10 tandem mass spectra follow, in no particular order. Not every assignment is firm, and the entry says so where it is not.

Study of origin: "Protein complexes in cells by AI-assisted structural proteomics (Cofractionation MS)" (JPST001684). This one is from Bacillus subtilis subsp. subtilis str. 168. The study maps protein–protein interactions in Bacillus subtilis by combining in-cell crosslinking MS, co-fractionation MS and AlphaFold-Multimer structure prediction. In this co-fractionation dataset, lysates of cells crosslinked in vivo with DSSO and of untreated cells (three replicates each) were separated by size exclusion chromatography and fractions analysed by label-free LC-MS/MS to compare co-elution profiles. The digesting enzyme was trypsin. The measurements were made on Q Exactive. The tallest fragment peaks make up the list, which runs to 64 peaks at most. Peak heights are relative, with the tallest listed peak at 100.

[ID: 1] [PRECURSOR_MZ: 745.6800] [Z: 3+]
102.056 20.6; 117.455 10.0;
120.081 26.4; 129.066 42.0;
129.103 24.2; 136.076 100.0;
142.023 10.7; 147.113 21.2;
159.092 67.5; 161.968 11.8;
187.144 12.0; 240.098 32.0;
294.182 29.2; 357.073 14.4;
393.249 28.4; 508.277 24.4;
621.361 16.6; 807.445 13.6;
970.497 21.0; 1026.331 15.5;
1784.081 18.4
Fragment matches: 102.056 (a(1)) | 120.081 (imm. F) | 129.103 (y(1)-H2O) | 136.076 (imm. Y) | 147.113 (y(1)) | 159.092 (imm. W) | 240.098 (b(2)-H2O) | 294.182 (y(2)) | 393.249 (y(3)) | 508.277 (y(4)) | 621.361 (y(5)) | 807.445 (y(6)) | 970.497 (y(7))
Best hit: EQTNYQKDEEYWLDVFK
Reliability: good
Next best: none in contention
Calculated monoisotopic mass: 2234.0168 Da
Error: +0.6 ppm
Intensity explained: 76%
Measured neutral mass: 2234.018 Da
Order taken from the database: E1-E10

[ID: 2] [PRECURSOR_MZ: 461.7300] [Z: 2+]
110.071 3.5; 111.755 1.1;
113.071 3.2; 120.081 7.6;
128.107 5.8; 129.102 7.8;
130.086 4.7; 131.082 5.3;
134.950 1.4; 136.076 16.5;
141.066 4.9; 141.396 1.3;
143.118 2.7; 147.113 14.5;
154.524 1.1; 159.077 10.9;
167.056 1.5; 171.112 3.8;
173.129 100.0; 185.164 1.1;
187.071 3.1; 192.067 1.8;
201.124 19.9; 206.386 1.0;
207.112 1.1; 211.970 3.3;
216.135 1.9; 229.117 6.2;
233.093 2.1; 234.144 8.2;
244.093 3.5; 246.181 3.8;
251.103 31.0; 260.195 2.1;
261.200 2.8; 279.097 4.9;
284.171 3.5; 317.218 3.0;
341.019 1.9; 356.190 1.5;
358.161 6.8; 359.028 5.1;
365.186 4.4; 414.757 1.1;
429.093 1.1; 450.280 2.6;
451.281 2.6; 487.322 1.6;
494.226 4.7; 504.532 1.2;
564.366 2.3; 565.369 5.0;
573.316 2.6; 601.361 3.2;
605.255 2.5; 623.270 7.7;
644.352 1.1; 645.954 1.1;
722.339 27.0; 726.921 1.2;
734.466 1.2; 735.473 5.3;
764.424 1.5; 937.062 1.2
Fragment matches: 129.102 (y(1)-H2O) | 130.086 (y(1)-NH3) | 147.113 (y(1)) | 173.129 (a(2)) | 201.124 (b(2)) | 216.135 (y(2)-H2O) | 229.117 (int(VE)) | 234.144 (y(2)) | 358.161 (int(VEE)) | 365.186 (y(3)) | 494.226 (y(4)) | 605.255 (y(5)-H2O) | 623.270 (y(5)) | 722.339 (y(6))
Best hit: SIVEEMSK
Reliability: firm
Next best: none in contention
Calculated monoisotopic mass: 921.4477 Da
Error: -2.5 ppm
Intensity explained: 54%
Measured neutral mass: 921.445 Da
Order taken from the database: S1-I2

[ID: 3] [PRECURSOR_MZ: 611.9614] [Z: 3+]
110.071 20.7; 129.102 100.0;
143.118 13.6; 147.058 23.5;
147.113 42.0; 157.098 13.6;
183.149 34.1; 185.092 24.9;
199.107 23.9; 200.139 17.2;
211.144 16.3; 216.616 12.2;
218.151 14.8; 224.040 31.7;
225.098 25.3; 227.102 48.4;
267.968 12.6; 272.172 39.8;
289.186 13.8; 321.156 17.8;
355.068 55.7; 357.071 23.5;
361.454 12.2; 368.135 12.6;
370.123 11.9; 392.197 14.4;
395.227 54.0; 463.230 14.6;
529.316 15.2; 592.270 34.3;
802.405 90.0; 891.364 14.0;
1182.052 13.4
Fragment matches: 129.102 (y(1)-H2O) | 147.113 (y(1)) | 200.139 (b(2)) | 321.156 (y(2)) | 392.197 (y(3)) | 463.230 (y(4)) | 592.270 (y(5)) | 802.405 (y(7))
Best hit: KAGVDM[+15.9949]TSPEPIEAAC[+71.0371]K
Reliability: good
Next best: none in contention
Measured neutral mass: 1832.862 Da

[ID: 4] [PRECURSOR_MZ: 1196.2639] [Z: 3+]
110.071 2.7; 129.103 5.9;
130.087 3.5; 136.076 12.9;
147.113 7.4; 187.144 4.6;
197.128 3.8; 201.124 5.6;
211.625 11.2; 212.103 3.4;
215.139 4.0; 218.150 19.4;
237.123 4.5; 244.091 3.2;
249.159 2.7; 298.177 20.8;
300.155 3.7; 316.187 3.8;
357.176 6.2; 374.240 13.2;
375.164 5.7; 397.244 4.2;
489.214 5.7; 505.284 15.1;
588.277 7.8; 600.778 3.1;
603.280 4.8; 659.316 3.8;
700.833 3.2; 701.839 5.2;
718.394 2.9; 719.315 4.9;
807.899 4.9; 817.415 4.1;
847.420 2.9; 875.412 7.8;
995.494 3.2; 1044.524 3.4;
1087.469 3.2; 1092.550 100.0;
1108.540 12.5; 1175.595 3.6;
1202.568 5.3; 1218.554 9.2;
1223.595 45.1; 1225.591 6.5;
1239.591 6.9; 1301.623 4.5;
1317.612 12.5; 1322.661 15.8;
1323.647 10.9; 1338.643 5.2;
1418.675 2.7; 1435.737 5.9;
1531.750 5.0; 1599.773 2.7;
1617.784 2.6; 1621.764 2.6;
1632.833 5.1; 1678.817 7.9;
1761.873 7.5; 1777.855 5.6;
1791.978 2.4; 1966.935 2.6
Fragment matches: 129.103 (y(1)-H2O) | 130.087 (y(1)-NH3) | 136.076 (imm. Y) | 147.113 (y(1)) | 187.144 (int(TL-CO)) | 197.128 (int(TL-H2O)) | 201.124 (y(2)-NH3) | 212.103 (int(PN)) | 215.139 (int(TL)) | 218.150 (y(2)) | 244.091 (int(EGG)) | 298.177 (int(TLT-H2O)) | 300.155 (int(GEL)) | 316.187 (int(TLT)) | 357.176 (int(LGGE)) | 374.240 (y(4)) | 375.164 (int(PNY)) | 505.284 (y(5)) | 588.277 (int(PNYNV)) | 600.778 (b(12)-H2O^2) | 659.316 (b(13)^2) | 700.833 (b(14)-H2O^2) | 718.394 (y(7)) | 719.315 (int(PNYNVM)) | 807.899 (b(16)-H2O^2) | 995.494 (y(9)) | 1087.469 (b(11)-H2O) | 1092.550 (y(10)) | 1218.554 (b(12)) | 1223.595 (y(11)) | 1239.591 (b(24)-NH3^2) | 1317.612 (b(13)) | 1322.661 (y(12)) | 1418.675 (b(14)) | 1435.737 (y(13)) | 1531.750 (b(15)) | 1632.833 (b(16)) | 1678.817 (y(16)) | 1777.855 (b(17)-H2O)
Best hit: AARPMM(ox)TEGGSIVTLTYLGGELVMPNYNVMGVAK
Reliability: tentative
Next best: AARPM(ox)MTEGGSIVTLTYLGGELVMPNYNVMGVAK - tentative
Measured neutral mass: 3585.770 Da

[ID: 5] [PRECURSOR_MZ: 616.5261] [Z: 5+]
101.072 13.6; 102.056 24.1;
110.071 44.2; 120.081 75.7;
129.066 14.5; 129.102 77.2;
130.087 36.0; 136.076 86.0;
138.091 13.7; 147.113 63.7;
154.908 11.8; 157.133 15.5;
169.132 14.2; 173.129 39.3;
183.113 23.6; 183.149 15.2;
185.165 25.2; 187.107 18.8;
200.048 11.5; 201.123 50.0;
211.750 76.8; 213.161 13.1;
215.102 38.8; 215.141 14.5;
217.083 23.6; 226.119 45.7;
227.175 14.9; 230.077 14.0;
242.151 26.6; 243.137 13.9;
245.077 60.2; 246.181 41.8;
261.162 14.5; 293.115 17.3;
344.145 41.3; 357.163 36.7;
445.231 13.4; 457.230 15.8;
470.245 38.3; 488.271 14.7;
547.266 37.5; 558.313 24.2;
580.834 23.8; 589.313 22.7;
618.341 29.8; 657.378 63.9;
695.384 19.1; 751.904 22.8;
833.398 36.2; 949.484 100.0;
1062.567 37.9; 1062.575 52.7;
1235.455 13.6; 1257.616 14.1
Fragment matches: 102.056 (imm. E) | 110.071 (imm. H) | 129.102 (y(1)-H2O) | 130.087 (y(1)-NH3) | 136.076 (imm. Y) | 147.113 (y(1)) | 242.151 (y(6)^3) | 246.181 (y(2)) | 261.162 (y(7)^3) | 344.145 (int(VDE)) | 445.231 (b(4)) | 457.230 (int(EIVD)) | 488.271 (y(9)^2) | 558.313 (b(5)) | 657.378 (b(6)) | 751.904 (y(14)^2) | 949.484 (b(8)) | 1062.575 (b(9))
Best hit: GLHHLVYEIVDNSVDEVLAGHGDHIIVK
Reliability: good
Next best: none in contention
Calculated monoisotopic mass: 3077.5934 Da
Error: +0.2 ppm
Intensity explained: 44%
Measured neutral mass: 3077.594 Da
Order taken from the database: G1-H4, Y7-E8, V10-V14, D15-A19, G20-H21, D23-I26

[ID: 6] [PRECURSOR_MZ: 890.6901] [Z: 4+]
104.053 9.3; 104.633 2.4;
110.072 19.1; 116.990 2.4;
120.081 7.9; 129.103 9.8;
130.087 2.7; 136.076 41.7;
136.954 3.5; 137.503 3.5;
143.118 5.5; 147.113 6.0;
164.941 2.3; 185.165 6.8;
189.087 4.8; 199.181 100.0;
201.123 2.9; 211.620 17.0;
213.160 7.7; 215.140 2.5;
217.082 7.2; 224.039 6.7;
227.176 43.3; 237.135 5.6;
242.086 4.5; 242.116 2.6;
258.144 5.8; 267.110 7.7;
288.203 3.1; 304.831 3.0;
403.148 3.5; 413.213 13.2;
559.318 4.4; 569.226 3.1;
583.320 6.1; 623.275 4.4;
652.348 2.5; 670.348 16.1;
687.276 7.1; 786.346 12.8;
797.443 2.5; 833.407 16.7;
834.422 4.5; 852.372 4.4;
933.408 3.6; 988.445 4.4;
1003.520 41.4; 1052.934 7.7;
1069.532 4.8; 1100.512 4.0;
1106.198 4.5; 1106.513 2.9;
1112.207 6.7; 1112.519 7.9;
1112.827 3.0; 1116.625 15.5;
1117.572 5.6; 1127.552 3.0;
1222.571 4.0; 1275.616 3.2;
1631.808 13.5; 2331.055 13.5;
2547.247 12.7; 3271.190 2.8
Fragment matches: 104.053 (imm. M) | 110.072 (imm. H) | 120.081 (imm. F) | 129.103 (y(1)-H2O) | 130.087 (y(1)-NH3) | 136.076 (imm. Y) | 147.113 (y(1)) | 199.181 (a(2)) | 227.176 (b(2)) | 237.135 (int(VH)) | 258.144 (y(2)-H2O) | 267.110 (int(HE)) | 403.148 (int(PC[+71.0371]M)) | 413.213 (y(3)) | 583.320 (y(5)) | 670.348 (y(6)) | 833.407 (y(7)) | 1003.520 (y(9)) | 1100.512 (b(19)^2) | 1127.552 (y(20)^2) | 1222.571 (b(21)^2) | 2331.055 (b(20))
Best hit: LLYGDDVHVFFAEPTHSPC[+71.0371]MLLGLYSGLHEK
Reliability: good
Next best: none in contention
Measured neutral mass: 3558.731 Da

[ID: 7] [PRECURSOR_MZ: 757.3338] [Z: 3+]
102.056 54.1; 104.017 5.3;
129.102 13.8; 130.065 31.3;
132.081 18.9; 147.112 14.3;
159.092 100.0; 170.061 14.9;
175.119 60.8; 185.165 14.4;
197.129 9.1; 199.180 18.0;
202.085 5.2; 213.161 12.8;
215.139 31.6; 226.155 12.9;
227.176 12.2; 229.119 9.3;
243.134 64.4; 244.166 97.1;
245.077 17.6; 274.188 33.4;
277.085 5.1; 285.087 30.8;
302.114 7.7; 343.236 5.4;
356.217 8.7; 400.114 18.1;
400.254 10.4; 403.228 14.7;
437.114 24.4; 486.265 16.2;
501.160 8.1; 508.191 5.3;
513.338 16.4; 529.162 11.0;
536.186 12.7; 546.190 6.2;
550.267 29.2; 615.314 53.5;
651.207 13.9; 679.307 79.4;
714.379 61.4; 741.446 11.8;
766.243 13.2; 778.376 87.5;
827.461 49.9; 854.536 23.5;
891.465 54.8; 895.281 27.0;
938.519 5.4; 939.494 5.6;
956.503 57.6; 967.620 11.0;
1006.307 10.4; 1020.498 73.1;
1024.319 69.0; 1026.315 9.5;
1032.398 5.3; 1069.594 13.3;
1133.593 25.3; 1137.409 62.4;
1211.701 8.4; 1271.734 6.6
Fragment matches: 102.056 (imm. E) | 175.119 (y(1)) | 185.165 (int(LV-CO)) | 199.180 (int(LL-CO)) | 213.161 (int(LV)) | 215.139 (int(EL-CO)) | 227.176 (int(LL)) | 229.119 (int(VE)) | 243.134 (int(EL)) | 245.077 (int(DE)) | 274.188 (y(2)) | 277.085 (int(EM[+15.9949])) | 356.217 (int(ELL)) | 403.228 (y(3)) | 437.114 (b(3)) | 486.265 (y(4)-CH4SO) | 508.191 (a(4)) | 536.186 (b(4)) | 550.267 (y(4)) | 615.314 (y(5)-CH4SO) | 651.207 (b(5)) | 679.307 (y(5)) | 714.379 (y(6)-CH4SO) | 766.243 (b(6)) | 778.376 (y(6)) | 827.461 (y(7)-CH4SO) | 891.465 (y(7)) | 895.281 (b(7)) | 956.503 (y(8)-CH4SO) | 1006.307 (b(8)-H2O) | 1020.498 (y(8)) | 1024.319 (b(8)) | 1069.594 (y(9)-CH4SO) | 1133.593 (y(9)) | 1137.409 (b(9))
Best hit: C[+71.0371]DM[+15.9949]VDDEELLELVEM[+15.9949]EVR
Reliability: good
Next best: none in contention
Measured neutral mass: 2268.980 Da

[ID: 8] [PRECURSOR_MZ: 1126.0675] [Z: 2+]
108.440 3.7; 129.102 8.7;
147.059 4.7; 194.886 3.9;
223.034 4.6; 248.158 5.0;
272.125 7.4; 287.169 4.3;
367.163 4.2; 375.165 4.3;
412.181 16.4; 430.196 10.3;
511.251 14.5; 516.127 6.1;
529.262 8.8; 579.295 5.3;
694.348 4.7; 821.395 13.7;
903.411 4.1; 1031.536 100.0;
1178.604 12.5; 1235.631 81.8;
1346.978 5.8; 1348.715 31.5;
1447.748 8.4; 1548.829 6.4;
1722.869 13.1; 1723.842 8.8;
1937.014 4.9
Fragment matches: 129.102 (y(1)-H2O) | 248.158 (y(2)) | 272.125 (int(GVD)) | 412.181 (b(5)-H2O) | 430.196 (b(5)) | 511.251 (b(6)-H2O) | 529.262 (b(6)) | 579.295 (y(5)) | 821.395 (y(8)) | 903.411 (b(9)) | 1031.536 (y(10)) | 1178.604 (y(11)) | 1235.631 (y(12)) | 1348.715 (y(13)) | 1548.829 (y(15)) | 1722.869 (y(16))
Best hit: GTGVDVC[+71.0371]TVIGFPLGANTTETK
Reliability: good
Next best: none in contention
Measured neutral mass: 2250.120 Da

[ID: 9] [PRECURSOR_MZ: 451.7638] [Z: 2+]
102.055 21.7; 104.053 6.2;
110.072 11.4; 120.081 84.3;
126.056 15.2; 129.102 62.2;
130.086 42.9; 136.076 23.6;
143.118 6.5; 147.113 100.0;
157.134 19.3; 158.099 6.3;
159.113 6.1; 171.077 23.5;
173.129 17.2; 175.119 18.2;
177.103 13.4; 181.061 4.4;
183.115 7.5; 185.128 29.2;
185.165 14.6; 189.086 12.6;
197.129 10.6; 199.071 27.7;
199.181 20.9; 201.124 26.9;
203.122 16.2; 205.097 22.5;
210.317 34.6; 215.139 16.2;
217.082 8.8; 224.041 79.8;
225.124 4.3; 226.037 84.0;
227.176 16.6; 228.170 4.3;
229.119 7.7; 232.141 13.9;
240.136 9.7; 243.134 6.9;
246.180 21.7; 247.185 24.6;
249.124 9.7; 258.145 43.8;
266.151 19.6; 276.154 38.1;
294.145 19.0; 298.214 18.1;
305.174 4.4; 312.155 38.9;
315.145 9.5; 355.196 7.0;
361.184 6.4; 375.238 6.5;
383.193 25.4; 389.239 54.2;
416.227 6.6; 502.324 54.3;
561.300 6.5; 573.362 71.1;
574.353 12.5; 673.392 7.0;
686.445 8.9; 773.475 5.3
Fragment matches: 102.055 (a(1)) | 129.102 (y(1)-H2O) | 130.086 (y(1)-NH3) | 147.113 (y(1)) | 189.086 (a(2)) | 199.071 (b(2)-H2O) | 217.082 (b(2)) | 258.145 (y(2)-H2O) | 276.154 (y(2)) | 298.214 (int(LAL)) | 312.155 (b(3)-H2O) | 383.193 (b(4)-H2O) | 389.239 (y(3)) | 502.324 (y(4)) | 573.362 (y(5)) | 686.445 (y(6)) | 773.475 (y(7))
Best hit: ESLALLEK
Reliability: firm
Next best: none in contention
Calculated monoisotopic mass: 901.5120 Da
Error: +1.1 ppm
Intensity explained: 43%
Measured neutral mass: 901.513 Da
Order taken from the database: none

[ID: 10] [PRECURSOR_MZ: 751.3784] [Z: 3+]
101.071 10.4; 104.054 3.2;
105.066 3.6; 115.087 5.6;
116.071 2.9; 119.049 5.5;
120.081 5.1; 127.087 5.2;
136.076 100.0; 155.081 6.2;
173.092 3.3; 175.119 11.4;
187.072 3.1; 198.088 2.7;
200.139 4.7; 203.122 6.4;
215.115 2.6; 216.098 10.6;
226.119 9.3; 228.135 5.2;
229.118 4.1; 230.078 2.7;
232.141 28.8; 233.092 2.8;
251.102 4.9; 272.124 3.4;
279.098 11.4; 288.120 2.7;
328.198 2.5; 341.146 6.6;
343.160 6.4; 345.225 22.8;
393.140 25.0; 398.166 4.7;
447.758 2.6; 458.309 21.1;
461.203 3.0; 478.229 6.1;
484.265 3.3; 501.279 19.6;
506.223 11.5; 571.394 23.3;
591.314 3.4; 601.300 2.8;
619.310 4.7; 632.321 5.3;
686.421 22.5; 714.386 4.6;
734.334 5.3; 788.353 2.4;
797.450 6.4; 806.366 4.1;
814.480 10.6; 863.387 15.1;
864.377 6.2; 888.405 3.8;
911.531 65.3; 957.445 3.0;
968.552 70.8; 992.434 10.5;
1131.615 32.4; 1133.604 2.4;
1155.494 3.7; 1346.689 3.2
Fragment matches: 101.071 (imm. Q) | 127.087 (int(GP-CO)) | 136.076 (imm. Y) | 155.081 (int(GP)) | 173.092 (int(AT)) | 175.119 (y(1)) | 187.072 (int(DA)) | 198.088 (int(SQ-H2O)) | 200.139 (int(NL-CO)) | 215.115 (y(2)-NH3) | 216.098 (int(SQ)) | 226.119 (int(PQ)) | 228.135 (int(NL)) | 229.118 (int(LD)) | 230.078 (int(DN)) | 232.141 (y(2)) | 251.102 (a(2)) | 279.098 (b(2)) | 288.120 (int(DAT)) | 328.198 (y(3)-NH3) | 341.146 (int(PQD)) | 343.160 (int(DNL)) | 345.225 (y(3)) | 393.140 (b(3)) | 398.166 (int(GPQD)) | 447.758 (y(8)-NH3^2) | 458.309 (y(4)) | 478.229 (a(4)) | 506.223 (b(4)) | 571.394 (y(5)) | 591.314 (a(5)) | 601.300 (b(5)-H2O) | 619.310 (b(5)) | 686.421 (y(6)) | 734.334 (b(6)) | 788.353 (b(7)-NH3) | 797.450 (y(7)-NH3) | 814.480 (y(7)) | 888.405 (b(8)-H2O) | 911.531 (y(8)) | 968.552 (y(9)) | 1131.615 (y(10))
Best hit: YDNLLDATSQYGPQDLLLGR
Reliability: firm
Next best: none in contention
Calculated monoisotopic mass: 2251.1121 Da
Error: +0.6 ppm
Intensity explained: 83%
Measured neutral mass: 2251.113 Da
Order taken from the database: Y1-D2, A7-Q10